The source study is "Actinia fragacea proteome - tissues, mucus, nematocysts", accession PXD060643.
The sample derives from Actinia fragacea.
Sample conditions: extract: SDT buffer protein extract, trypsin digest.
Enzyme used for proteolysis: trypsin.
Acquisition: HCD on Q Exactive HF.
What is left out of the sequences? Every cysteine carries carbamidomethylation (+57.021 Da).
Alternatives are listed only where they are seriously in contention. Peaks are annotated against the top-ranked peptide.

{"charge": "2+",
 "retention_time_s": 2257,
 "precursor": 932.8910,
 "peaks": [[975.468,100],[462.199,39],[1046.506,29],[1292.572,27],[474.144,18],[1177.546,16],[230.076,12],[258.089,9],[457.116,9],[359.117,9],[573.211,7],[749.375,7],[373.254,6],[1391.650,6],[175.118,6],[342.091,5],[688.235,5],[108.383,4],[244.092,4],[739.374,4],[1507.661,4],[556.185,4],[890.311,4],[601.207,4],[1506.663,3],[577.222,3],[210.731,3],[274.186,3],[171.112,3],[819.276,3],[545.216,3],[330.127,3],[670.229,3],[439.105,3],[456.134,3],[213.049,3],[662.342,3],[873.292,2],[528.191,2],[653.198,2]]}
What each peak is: 175.12 (y1), 274.19 (y2), 373.25 (y3), 662.34 (y6), 749.38 (y7), 975.47 (y9), 1046.51 (y10), 1177.55 (y11), 1292.57 (y12), 1391.65 (y13), 1506.66 (y14), 230.08 (b2), 359.12 (b3), 474.14 (b4), 573.21 (b5), 688.24 (b6), 819.28 (b7), 890.31 (b8), 213.05 (b2-NH3), 342.09 (b3-NH3), 456.13 (b4-H2O), 457.12 (b4-NH3), 556.19 (b5-NH3), 670.23 (b6-H2O), 873.29 (b8-NH3), 545.22 (a5), 244.09 (NE internal), 330.13 (DVD internal), 1507.66 (y14 isotope)
Assignment: DNEDVDMAPESSSDVVR (prob. 0.99)
Modified residues: none
Calculated mass: 1863.7793 Da
Mass error: -6.3 ppm
Bond coverage: 12 of 16
Observed mass: 1863.767 Da
Order not fixed by the main ion series: D1-N2, P9-E10, S12-D14